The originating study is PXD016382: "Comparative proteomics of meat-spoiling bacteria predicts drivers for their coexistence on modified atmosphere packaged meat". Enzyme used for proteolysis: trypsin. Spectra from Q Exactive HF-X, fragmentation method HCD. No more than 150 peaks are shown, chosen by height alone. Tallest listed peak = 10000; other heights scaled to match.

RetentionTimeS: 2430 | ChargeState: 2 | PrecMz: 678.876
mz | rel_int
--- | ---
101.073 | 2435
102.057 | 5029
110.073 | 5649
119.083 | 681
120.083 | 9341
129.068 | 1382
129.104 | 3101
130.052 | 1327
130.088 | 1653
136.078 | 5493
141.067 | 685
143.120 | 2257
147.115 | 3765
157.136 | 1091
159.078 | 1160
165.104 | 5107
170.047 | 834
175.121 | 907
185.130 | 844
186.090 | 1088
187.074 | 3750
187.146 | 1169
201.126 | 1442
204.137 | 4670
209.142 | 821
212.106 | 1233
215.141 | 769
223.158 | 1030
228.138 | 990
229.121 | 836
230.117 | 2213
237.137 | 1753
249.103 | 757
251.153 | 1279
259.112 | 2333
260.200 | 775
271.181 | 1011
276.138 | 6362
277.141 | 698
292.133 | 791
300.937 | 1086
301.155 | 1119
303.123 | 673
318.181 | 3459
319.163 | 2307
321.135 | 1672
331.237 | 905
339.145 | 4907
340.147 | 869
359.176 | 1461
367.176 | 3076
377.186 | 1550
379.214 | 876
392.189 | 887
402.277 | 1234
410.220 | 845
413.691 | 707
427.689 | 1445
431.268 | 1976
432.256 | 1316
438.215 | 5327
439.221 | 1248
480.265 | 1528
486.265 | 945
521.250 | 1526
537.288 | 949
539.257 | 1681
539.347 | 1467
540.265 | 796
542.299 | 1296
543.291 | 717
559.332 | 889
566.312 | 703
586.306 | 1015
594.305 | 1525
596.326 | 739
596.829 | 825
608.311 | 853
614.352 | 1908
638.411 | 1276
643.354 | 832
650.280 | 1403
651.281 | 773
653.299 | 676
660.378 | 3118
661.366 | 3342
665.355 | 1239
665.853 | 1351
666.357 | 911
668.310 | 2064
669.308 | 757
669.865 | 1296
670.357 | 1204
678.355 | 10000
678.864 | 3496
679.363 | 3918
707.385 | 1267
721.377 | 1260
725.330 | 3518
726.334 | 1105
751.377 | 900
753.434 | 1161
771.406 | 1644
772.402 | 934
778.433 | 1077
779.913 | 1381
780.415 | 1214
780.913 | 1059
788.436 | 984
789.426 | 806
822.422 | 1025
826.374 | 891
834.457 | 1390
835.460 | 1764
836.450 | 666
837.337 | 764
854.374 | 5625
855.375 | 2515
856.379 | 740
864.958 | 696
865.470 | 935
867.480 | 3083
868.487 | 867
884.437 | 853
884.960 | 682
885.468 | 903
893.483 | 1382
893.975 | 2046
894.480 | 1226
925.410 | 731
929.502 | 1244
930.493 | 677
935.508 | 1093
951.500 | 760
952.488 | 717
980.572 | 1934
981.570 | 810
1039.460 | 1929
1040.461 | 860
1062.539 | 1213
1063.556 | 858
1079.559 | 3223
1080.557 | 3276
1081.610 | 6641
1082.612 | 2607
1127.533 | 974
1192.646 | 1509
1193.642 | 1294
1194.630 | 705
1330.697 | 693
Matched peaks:
ion	m/z
F immonium	120.083
y10	1081.610
b2	276.138
H immonium	110.073
y1	147.115
y1-H2O	129.104
y8	867.480
y10 iso1	1082.612
Q immonium	101.073
b2-NH3	259.112
y9	980.572
y1-NH3	130.088
b3	377.186
y11-NH3	1192.646
b3-H2O	359.176
parent-H2O++	669.865
y11-NH3 iso1	1193.642
y6	638.411
y4	402.277
parent-NH3++	670.357
y7	753.434
b5-H2O	586.306
y3	331.237
internal-VHAA	379.214
y8 iso1	868.487
y11-NH3++	596.829
y9 iso1	981.570
y2	260.200
b2 iso1	277.141
Shortlist:
#1 FQTLNDVHAAIK, 99%
Mods: none
Calculated monoisotopic mass: 1355.7197 Da
Matched intensity: 26%
Cleavages seen: 9 of 11
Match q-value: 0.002
Residues whose order the peaks leave open: F1-Q2, V7-H8
Probable co-eluting peptide: NSHVTEGEAGGITQHIGAYQTQLNGK (4+), giving y2 204.137, y3 318.181, b3 339.145, y4 431.268, b4 438.215, y6 660.378, b6 668.310, b7 725.330, y7 788.436, b8 854.374, b9 925.410, y8 951.500, b11 1039.460, y10 1079.559